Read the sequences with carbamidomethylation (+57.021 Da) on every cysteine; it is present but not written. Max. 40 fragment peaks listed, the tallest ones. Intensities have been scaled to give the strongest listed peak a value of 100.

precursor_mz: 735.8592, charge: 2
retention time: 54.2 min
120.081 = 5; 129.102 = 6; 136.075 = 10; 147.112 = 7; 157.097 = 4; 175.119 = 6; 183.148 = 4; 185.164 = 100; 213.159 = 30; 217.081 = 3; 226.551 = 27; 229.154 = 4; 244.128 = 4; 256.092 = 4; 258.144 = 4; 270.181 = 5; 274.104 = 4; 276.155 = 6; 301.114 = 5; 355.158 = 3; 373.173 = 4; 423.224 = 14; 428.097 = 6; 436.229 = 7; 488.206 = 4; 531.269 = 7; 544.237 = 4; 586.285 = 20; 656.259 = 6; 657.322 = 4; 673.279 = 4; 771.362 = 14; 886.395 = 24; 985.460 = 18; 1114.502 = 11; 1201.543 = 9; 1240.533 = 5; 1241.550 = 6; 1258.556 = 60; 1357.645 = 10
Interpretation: IVGSEVDNAYFEK (confidence 0.99)
PTMs: none | Elemental formula: C66H99N15O23 | Calculated mass: 1469.7038 Da | Mass error: +0.0 ppm | Share of listed intensity explained: 79% | Residues the ladder does not order: I1-V2
Explained peaks: 120.081 = Imm-F; 129.102 = y1-H2O; 136.075 = Imm-Y; 147.112 = y1; 157.097 = int. VG; 185.164 = a2; 213.159 = b2; 217.081 = int. SE; 244.128 = int. VGS; 256.092 = int. GSE-H2O; 258.144 = y2-H2O; 270.181 = b3; 274.104 = int. GSE; 276.155 = y2; 301.114 = int. DNA; 373.173 = int. VGSE; 423.224 = y3; 586.285 = y4; 657.322 = y5; 771.362 = y6; 886.395 = y7; 985.460 = y8; 1114.502 = y9; 1201.543 = y10; 1258.556 = y11

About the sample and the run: organism=Fervidobacterium changbaicum. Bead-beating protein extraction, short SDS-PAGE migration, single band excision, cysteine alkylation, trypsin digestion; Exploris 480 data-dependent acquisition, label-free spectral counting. The sample: strain: CBS-1; genome: CP026721. The digestion used trypsin. Run on Orbitrap Exploris 480.